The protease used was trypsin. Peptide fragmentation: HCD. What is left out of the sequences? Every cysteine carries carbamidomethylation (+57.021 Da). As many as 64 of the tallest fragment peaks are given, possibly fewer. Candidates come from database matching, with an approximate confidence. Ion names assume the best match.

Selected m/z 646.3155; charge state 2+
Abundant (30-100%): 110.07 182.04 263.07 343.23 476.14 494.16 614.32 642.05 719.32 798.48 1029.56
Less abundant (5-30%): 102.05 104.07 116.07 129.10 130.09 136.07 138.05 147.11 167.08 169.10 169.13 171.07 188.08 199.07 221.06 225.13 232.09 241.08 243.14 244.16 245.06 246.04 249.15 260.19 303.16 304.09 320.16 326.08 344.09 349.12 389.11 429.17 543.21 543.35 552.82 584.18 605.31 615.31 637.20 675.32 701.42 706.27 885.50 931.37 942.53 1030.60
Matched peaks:
147.11: y1
343.23: y3
543.35: y5
701.42: y7
798.48: y8
885.50: y9
942.53: y10
1029.56: y11
263.07: b2
494.16: b5
129.10: y1-H2O
130.09: y1-NH3
199.07: b2-CH4SO
245.06: b2-H2O
389.11: b4-H2O
476.14: b5-H2O
931.37: b10-H2O
232.09: int(SGS)
Candidate peptides: {"DM(+15.99)SGSPASSIPVK": "almost certain, 99%"}
Elemental formula: C53H90N14O21S
Monoisotopic mass: 1290.6126 Da
Intensity explained: 41%
Backbone bonds with an ion: 8 of 12
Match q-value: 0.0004
Neutral mass: 1290.616 Da